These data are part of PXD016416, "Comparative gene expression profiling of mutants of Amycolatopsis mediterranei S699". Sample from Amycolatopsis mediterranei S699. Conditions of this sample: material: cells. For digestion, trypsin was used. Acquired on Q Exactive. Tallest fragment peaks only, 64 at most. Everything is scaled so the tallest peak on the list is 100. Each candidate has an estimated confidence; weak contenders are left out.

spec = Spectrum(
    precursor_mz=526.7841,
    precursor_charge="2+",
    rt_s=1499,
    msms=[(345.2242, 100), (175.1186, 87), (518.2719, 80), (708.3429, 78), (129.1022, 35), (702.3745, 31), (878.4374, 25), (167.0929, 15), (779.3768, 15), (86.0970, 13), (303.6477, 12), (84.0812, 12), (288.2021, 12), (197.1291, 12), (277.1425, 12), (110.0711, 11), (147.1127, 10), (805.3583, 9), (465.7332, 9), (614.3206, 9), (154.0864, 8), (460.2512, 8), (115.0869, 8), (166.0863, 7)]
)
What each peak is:
  175.1186 y1
  345.2242 y3
  460.2512 y4
  702.3745 y6
  708.3429 b5
  779.3768 b6
  878.4374 b7
  167.0929 a1
  518.2719 precursor-NH3²⁺
  86.0970 immonium L/I
  110.0711 immonium H
Match: [Carbamidomethyl]-HRIEDAVR, 40%; or H[Carbamidomethyl]RIEDAVR, 35%
Positional isomers that this scan does not fully resolve.
Observed mass: 1051.554 Da